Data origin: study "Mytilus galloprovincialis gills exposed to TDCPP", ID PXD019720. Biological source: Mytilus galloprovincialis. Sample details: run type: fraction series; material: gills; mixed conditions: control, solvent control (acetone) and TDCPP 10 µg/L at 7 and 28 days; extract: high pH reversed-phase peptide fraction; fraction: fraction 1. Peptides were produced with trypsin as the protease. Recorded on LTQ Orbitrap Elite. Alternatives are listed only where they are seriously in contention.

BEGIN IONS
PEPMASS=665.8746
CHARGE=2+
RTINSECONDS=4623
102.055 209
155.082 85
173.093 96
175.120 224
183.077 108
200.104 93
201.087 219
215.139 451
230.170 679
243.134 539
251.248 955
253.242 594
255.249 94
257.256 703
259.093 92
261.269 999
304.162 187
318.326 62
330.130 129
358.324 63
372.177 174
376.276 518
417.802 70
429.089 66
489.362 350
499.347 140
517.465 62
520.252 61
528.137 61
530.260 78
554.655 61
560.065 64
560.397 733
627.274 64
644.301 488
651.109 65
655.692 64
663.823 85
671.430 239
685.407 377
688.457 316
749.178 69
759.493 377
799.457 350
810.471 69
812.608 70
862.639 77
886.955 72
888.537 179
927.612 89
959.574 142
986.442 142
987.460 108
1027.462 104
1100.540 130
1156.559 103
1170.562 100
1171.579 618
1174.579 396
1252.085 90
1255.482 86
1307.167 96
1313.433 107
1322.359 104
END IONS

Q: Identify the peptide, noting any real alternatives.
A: LEEAEAQALK[TMT6plex]
Confidence: 99%

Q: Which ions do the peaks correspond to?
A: 560.397 -> y3, 230.170 -> intact tag, 243.134 -> b2, 376.276 -> y1, 215.139 -> a2, 759.493 -> y5, 489.362 -> y2, 688.457 -> y4, 671.430 -> y4-NH3, 102.055 -> imm E, 888.537 -> y6, 372.177 -> b3, 959.574 -> y7, 330.130 -> internal-EEA